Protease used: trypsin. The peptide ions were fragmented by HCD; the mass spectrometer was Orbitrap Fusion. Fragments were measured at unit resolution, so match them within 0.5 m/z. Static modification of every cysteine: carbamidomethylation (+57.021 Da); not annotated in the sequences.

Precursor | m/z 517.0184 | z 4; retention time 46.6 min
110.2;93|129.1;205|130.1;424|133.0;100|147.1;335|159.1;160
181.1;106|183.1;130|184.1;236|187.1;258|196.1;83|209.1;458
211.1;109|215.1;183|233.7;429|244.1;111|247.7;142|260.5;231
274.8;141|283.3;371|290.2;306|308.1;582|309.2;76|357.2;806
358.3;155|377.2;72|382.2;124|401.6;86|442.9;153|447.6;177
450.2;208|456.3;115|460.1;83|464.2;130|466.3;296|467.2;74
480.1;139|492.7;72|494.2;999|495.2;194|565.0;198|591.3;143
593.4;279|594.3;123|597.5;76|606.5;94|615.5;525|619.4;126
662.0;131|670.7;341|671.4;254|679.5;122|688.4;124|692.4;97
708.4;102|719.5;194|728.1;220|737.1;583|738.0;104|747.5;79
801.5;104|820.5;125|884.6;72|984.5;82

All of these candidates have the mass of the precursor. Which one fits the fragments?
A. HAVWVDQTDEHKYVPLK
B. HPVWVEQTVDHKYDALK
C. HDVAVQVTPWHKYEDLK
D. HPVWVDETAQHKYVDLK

Candidate A. Totals of matched b and y ions: 20 for A, 5 for B, 5 for C and 4 for D.

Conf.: 99%
Peak labels:
y1	147.1
y3	357.2
y4	456.3
y5	619.4
y6	747.5
y7	884.6
y7 2+	442.9
y9 2+	565.0
y9 3+	377.2
y10 2+	615.5
y11 2+	679.5
y12 2+	737.1
b2	209.1
b3	308.1
b4	494.2
b4 2+	247.7
b5	593.4
b6	708.4
b10 2+	591.3
y1-NH3	130.1
y10-H2O 2+	606.5
b3-H2O	290.2
a2	181.1
a4	466.3
W immonium	159.1
y3 iso1	358.3
b4 iso1	495.2
b5 iso1	594.3